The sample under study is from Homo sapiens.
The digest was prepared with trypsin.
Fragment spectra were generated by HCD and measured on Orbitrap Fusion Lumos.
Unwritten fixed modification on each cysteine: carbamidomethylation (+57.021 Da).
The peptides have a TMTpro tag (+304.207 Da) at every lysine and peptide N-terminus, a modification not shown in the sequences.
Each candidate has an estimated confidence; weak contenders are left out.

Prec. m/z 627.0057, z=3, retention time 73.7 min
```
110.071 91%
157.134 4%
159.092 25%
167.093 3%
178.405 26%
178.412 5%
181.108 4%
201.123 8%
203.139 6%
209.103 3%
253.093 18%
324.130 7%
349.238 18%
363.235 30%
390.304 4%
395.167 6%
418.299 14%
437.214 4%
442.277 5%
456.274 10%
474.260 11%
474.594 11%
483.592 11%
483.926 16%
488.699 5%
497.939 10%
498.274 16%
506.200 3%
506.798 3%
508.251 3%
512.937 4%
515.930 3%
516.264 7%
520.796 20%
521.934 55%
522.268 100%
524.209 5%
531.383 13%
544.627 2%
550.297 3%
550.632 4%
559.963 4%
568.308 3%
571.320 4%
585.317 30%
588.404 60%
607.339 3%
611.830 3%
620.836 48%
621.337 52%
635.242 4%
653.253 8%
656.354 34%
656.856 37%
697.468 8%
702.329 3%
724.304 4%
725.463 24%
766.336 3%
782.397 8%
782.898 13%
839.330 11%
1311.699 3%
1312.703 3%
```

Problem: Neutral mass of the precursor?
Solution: (m/z − 1.00728) × 3 = 1877.995 Da.

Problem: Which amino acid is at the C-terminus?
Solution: Leucine or isoleucine [L/I].

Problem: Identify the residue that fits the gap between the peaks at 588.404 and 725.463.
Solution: The residue matching the gap of 137.059 is histidine (H), residue mass 137.059.

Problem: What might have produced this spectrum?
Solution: LLGHWEEAAHDLAL
Certainty: secure, 99%

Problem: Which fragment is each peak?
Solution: 110.07 [H immonium] | 159.09 [W immonium] | 181.11 [int(AH-CO)] | 203.14 [y2] | 209.10 [int(AH)] | 253.09 [int(HD)] | 324.13 [int(AHD)] | 363.24 [b4^2+] | 390.30 [a1] | 395.17 [int(AAHD)] | 418.30 [b1] | 437.21 [int(AHDL)] | 456.27 [b5^2+] | 520.80 [b6^2+] | 531.38 [b2] | 550.30 [y5-H2O] | 568.31 [y5] | 585.32 [b7^2+] | 588.40 [b3] | 611.83 [b8-H2O^2+] | 620.84 [b8^2+] | 621.34 [b8^2+ iso1] | 656.35 [b9^2+] | 656.86 [b9^2+ iso1] | 697.47 [a4] | 725.46 [b4] | 782.40 [b11^2+] | 782.90 [b11^2+ iso1] | 1311.70 [b9] | 1312.70 [b9 iso1]

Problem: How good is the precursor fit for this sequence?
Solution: Theory gives m/z 627.0060; the error is then -0.4 ppm.

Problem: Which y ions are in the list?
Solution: y2 and y5.

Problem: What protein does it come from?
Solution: Putative protein FAM10A4 (ST13P4, Q8IZP2), residues 190 to 203; number of other genes with the same peptide: 1.